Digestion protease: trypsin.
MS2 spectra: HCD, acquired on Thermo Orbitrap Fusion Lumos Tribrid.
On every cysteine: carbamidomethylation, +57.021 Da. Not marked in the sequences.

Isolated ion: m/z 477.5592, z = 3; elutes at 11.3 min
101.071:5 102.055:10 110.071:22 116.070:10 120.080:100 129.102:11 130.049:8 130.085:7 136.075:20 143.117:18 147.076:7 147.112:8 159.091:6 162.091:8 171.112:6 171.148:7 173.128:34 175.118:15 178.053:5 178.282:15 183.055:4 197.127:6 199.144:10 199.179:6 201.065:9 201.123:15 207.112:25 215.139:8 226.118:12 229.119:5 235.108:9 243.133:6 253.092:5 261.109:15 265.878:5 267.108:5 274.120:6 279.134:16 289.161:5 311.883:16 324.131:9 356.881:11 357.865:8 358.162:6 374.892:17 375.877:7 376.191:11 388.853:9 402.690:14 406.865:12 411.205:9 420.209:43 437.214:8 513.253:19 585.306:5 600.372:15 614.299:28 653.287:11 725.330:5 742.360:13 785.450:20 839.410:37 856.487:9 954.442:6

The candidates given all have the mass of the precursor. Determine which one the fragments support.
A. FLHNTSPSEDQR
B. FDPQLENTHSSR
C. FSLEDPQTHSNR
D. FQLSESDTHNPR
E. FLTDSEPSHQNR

Which one? C, FSLEDPQTHSNR.

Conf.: near certain, 99%
Labelled peaks: 175.118 y1+; 289.161 y2+; 376.191 y3+; 513.253 y4+; 614.299 y5+; 742.360 y6+; 839.410 y7+; 420.209 y7++; 954.442 y8+; 235.108 b2+; 725.330 y6-NH3+; 411.205 y7-H2O++; 207.112 a2+; 173.128 SL-CO internal; 201.123 SL internal; 215.139 LE-CO internal; 226.118 PQ internal; 243.133 LE internal; 358.162 LED internal; 101.071 imm. Q; 102.055 imm. E; 110.071 imm. H; 120.080 imm. F